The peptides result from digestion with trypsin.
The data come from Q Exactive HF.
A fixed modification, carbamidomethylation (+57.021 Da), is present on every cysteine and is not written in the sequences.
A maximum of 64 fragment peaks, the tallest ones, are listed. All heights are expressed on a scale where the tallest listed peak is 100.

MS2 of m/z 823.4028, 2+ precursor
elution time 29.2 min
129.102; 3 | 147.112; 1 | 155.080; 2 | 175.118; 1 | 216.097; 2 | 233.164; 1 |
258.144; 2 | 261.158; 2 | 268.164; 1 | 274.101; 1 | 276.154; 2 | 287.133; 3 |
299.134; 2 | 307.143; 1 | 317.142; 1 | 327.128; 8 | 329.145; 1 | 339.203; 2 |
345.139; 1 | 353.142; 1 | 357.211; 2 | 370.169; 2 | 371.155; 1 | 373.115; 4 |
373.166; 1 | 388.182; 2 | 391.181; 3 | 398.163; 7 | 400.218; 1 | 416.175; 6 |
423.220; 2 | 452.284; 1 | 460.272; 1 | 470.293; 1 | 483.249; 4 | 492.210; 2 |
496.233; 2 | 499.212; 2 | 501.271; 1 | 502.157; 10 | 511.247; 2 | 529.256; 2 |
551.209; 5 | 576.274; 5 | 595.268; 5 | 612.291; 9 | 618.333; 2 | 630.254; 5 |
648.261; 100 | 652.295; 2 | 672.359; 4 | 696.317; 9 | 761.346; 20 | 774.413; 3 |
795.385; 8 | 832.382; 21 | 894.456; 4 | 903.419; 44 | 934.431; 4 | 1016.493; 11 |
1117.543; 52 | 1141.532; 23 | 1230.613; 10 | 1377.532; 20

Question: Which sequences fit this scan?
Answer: ESGAAITIAALPCDEK, very high, 99%

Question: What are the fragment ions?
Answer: 129.102 [y(1)-H2O]; 147.112 [y(1)]; 216.097 [int(SGA)]; 258.144 [y(2)-H2O]; 274.101 [b(3)]; 276.154 [y(2)]; 287.133 [int(SGAA)]; 317.142 [a(4)]; 327.128 [b(4)-H2O]; 345.139 [b(4)]; 357.211 [int(AAIT)]; 373.115 [int(PCD)]; 373.166 [y(3)-H2O]; 388.182 [a(5)]; 391.181 [y(3)]; 398.163 [b(5)-H2O]; 416.175 [b(5)]; 502.157 [int(PCDE)]; 511.247 [b(6)-H2O]; 529.256 [b(6)]; 551.209 [y(4)]; 612.291 [b(7)-H2O]; 630.254 [y(5)-H2O]; 648.261 [y(5)]; 761.346 [y(6)]; 832.382 [y(7)]; 903.419 [y(8)]; 1016.493 [y(9)]; 1117.543 [y(10)]

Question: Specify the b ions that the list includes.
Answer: b3, b4, b5 and b6.

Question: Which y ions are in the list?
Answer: y1, y2, y3, y4, y5, y6, y7, y8, y9 and y10.